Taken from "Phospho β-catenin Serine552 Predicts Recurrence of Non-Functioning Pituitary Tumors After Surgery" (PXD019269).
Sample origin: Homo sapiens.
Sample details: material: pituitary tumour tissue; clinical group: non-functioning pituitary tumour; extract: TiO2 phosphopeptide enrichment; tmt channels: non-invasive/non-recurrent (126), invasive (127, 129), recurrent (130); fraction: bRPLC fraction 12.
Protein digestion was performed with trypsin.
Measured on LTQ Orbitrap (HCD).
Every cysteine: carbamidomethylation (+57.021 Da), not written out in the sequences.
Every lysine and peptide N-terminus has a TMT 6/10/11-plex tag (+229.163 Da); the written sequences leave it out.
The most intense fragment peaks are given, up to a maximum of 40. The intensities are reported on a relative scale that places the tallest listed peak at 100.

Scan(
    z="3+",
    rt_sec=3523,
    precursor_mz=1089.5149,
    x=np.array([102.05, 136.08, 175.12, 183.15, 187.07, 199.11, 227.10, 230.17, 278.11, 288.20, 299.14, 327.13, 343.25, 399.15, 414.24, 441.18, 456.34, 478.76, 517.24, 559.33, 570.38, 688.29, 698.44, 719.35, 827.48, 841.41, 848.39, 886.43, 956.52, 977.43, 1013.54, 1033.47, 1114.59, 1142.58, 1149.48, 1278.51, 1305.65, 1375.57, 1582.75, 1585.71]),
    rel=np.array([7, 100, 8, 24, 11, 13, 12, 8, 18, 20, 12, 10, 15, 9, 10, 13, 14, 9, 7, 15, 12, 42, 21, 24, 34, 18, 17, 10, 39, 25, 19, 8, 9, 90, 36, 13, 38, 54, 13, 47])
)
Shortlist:
- LLNQEEGEYYNVPIPEGDEEGNMELR (99%)
Molecular formula: C138[13C]4H217N34[15N]O51S
Precursor error: -1.8 ppm
Share of listed intensity explained: 89%
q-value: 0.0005
Protein: Protein kinase C alpha type (PRKCA, P17252)
Residues: 277-302
Taxon: Homo sapiens
Measured neutral mass: 3265.523 Da
Order not fixed by the main ion series: Y10-N11, P13-I14, G17-D18, G21-E24
Identified fragments:
- y1, 175.12
- y2, 288.20
- y6, 719.35
- y7, 848.39
- y8, 977.43
- y10, 1149.48
- y11, 1278.51
- y12, 1375.57
- y12(2+), 688.29
- y14, 1585.71
- b1, 343.25
- b2, 456.34
- b3, 570.38
- b4, 698.44
- b5, 827.48
- b6, 956.52
- b7, 1013.54
- b8, 1142.58
- b9, 1305.65
- b11, 1582.75
- a8, 1114.59
- int. EG, 187.07
- int. PE-CO, 199.11
- int. PE, 227.10
- int. YN, 278.11
- int. YY-CO, 299.14
- int. YY, 327.13
- int. PEGD, 399.15
- int. YYN, 441.18
- Imm-E, 102.05
- Imm-Y, 136.08
- cleaved tag, 230.17